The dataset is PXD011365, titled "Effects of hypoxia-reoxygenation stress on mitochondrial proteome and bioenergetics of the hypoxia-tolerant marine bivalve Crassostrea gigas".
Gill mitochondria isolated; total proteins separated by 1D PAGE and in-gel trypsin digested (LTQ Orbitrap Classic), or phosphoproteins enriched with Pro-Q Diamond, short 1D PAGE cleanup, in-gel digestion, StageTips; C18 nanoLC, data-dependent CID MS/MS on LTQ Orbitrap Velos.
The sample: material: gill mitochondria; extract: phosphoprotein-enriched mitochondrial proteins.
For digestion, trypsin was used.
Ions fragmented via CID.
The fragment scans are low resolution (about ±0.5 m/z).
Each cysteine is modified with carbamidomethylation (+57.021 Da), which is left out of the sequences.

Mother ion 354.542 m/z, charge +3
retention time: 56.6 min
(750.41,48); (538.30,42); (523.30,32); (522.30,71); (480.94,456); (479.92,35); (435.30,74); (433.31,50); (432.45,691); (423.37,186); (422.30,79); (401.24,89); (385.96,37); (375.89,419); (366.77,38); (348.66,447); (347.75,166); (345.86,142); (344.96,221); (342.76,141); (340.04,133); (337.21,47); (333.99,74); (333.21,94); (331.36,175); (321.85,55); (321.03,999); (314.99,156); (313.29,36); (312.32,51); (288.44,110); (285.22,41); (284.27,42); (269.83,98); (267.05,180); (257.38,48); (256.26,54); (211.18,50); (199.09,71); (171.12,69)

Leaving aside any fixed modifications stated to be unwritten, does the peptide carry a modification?
No modifications to list.

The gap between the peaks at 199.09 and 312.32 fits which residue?
Subtraction gives 113.23, which matches the residue mass of leucine or isoleucine (L/I) (113.08).

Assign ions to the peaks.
{"171.12": "a2", "199.09": "b2", "269.83": "y4^2", "284.27": "a3", "288.44": "y2 or y7^3", "312.32": "b3", "321.03": "y8^3", "331.36": "b6^2", "348.66": "precursor-H2O^3", "375.89": "y6^2", "401.24": "y3", "423.37": "y7-H2O^2", "432.45": "y7^2", "480.94": "y8^2", "538.30": "y4", "750.41": "y6"}

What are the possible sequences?
1. TPLPDHLIR | high